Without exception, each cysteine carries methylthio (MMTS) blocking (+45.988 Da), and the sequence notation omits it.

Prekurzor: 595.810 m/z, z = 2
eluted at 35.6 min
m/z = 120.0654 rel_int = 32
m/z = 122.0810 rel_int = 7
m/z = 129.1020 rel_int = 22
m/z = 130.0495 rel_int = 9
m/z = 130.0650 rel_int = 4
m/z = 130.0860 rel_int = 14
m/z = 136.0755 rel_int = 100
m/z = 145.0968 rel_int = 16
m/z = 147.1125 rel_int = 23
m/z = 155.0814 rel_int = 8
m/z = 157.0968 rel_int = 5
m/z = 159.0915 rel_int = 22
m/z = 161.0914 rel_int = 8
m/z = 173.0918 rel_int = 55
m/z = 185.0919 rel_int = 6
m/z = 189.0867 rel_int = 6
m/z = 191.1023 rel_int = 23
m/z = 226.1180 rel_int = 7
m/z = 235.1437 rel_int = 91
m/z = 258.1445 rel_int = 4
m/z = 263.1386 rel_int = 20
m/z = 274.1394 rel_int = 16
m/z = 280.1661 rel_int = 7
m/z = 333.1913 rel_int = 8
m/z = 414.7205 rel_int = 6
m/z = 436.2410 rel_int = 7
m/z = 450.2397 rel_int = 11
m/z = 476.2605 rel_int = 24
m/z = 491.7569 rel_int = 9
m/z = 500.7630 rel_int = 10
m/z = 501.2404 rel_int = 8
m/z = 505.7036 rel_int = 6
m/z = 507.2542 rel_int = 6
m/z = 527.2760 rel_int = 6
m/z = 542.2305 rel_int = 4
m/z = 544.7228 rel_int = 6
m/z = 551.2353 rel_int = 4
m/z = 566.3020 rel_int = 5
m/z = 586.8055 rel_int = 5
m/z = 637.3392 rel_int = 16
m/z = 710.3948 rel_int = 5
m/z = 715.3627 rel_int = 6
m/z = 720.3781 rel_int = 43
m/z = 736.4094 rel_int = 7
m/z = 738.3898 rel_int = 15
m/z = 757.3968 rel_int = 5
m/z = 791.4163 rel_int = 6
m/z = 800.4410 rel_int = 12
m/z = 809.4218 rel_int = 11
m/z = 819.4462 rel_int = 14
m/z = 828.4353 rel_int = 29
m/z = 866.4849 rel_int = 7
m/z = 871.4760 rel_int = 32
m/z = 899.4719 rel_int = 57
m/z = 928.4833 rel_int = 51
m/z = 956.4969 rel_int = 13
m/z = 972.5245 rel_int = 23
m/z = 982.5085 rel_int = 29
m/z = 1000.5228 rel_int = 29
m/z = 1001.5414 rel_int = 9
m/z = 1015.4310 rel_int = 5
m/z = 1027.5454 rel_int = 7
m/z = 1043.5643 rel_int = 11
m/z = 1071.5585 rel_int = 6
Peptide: YVGRPPSAATAT
Confidence: 99%
Modified residues: none
Theoretical neutral mass: 1189.6091 Da
Explained intensity: 68%
From protein: 2-oxoglutarate dehydrogenase, mitochondrial (AXG93_4188s1010, A0A176WDE6)
Location: 1002-1013
Protein's organism: Marchantia polymorpha
Peak labels: 120.0654 = y1 | 191.1023 = y2 | 715.3627 = y8 | 928.4833 = y10 | 1027.5454 = y11 | 263.1386 = b2 | 476.2605 = b4 | 757.3968 = b7 | 828.4353 = b8 | 414.7205 = b8++ | 899.4719 = b9 | 450.2397 = b9++ | 1000.5228 = b10 | 500.7630 = b10++ | 1071.5585 = b11 | 173.0918 = y2-H2O | 274.1394 = y3-H2O | 982.5085 = b10-H2O | 491.7569 = b10-H2O++ | 527.2760 = b11-H2O++ | 235.1437 = a2 | 800.4410 = a8 | 871.4760 = a9 | 972.5245 = a10 | 1043.5643 = a11 | 586.8055 = precursor-H2O++ | 129.1020 = internal VG-CO | 157.0968 = internal VG | 185.0919 = internal PS | 136.0755 = immonium Y

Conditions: Material from Marchantia polymorpha was analysed. Peptides were generated by digestion with trypsin. Fragmentation by HCD; spectra measured on Orbitrap Exploris 480.